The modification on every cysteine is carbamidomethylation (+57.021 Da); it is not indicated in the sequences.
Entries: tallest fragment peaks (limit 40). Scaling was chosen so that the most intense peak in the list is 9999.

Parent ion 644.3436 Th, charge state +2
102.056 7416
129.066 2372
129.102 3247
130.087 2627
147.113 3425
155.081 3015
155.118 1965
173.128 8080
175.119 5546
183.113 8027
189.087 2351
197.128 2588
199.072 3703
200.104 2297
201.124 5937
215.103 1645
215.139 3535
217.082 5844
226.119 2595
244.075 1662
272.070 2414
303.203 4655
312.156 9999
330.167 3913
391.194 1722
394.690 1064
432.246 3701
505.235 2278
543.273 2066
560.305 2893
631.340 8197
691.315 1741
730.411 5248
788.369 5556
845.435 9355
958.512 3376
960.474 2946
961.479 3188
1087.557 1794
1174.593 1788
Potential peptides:
- LSEIDVAQEGVK (confidence 0.99)
Modified residues: none
Molecular formula: C55H94N14O21
Bond coverage: 10 of 11
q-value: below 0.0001
Precursor neutral mass: 1286.673 Da
Identified fragments:
102.056 7416 (imm. E)
129.066 2372 (none)
129.102 3247 (y1-18)
130.087 2627 (y1-17)
147.113 3425 (y1)
155.081 3015 (none)
155.118 1965 (none)
173.128 8080 (a2)
175.119 5546 (none)
183.113 8027 (b2-18)
189.087 2351 (int SE-28)
197.128 2588 (none)
199.072 3703 (int SE-18)
200.104 2297 (int AQ)
201.124 5937 (b2)
215.103 1645 (int DV)
215.139 3535 (none)
217.082 5844 (int SE)
226.119 2595 (none)
244.075 1662 (none)
272.070 2414 (none)
303.203 4655 (y3)
312.156 9999 (b3-18)
330.167 3913 (b3)
391.194 1722 (none)
394.690 1064 (none)
432.246 3701 (y4)
505.235 2278 (none)
543.273 2066 (y5-17)
560.305 2893 (y5)
631.340 8197 (y6)
691.315 1741 (none)
730.411 5248 (y7)
788.369 5556 (none)
845.435 9355 (y8)
958.512 3376 (y9)
960.474 2946 (none)
961.479 3188 (none)
1087.557 1794 (y10)
1174.593 1788 (y11)

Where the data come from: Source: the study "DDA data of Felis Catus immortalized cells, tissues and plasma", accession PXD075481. The material is from Felis catus. For digestion, trypsin was used. The instrument in this experiment was Q Exactive HF; ions were fragmented by HCD.